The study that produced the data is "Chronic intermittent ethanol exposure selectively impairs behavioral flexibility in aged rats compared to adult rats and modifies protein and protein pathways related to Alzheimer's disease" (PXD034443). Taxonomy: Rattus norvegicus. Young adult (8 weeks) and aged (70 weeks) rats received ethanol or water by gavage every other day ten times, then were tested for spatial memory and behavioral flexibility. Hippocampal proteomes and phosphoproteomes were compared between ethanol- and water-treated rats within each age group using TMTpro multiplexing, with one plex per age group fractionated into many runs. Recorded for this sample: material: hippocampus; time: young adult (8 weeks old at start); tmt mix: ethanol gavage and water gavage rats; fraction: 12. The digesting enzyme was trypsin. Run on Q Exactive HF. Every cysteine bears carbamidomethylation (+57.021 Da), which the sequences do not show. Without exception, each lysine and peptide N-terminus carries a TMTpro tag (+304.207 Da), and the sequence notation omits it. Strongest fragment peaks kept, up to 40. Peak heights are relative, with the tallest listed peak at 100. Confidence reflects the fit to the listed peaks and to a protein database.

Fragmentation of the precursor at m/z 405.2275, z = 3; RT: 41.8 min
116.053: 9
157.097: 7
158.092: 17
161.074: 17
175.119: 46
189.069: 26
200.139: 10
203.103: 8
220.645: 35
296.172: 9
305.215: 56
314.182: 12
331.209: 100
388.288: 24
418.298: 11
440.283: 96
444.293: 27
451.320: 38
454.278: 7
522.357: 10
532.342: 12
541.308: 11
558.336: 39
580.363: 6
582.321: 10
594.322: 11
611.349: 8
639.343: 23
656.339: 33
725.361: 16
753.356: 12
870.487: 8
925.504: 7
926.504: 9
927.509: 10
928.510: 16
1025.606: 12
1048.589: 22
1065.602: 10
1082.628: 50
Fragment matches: 175.119 -> y1; 331.209 -> y3; 444.293 -> y4; 558.336 -> y5; 656.339 -> b3; 158.092 -> y1-NH3; 314.182 -> y3-NH3; 541.308 -> y5-NH3; 753.356 -> b4-NH3; 305.215 -> cleaved tag
Peptide candidates: {"MGYNIGVR": 0.98}
PTMs: only the fixed ones
Formula: C47[13C]7H89N13[15N]2O14S
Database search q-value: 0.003
Source protein: Trafficking protein particle complex subunit 3 (Trappc3, Q5U1Z2)
Protein positions: 47-54
Observed mass: 1212.661 Da
Order taken from the database: M1-Y3, G6-V7